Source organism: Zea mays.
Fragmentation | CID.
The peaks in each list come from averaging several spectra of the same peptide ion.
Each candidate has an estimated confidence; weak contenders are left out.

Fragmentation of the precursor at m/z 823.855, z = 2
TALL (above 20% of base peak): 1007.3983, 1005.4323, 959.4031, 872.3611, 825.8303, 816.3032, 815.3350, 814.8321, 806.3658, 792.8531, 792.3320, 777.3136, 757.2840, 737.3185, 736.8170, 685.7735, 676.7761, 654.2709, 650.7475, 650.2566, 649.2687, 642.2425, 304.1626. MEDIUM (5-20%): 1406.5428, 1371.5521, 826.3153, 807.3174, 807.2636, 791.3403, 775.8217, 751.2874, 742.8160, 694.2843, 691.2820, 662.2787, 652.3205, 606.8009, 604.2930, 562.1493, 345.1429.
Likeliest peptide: YIAM(+15.99)M(+15.99)N(+0.98)LQETDER
Estimated probability: 0.99
Elemental formula: C67H107N17O27S2 | Monoisotopic mass: 1645.6964 Da | Cleavages seen: 7 of 12
Peak assignments: 685.7735: y11++ | 649.2687: y5 | 815.3350: parent-NH3++ | 650.2566: y10++ | 757.2840: b6 | 777.3136: y6 | 814.8321: parent-H2O++ | 650.7475: y10++ iso1 | 642.2425: b5 | 676.7761: y11-H2O++ | 1005.4323: y8 | 806.3658: b7-CH4SO | 304.1626: y2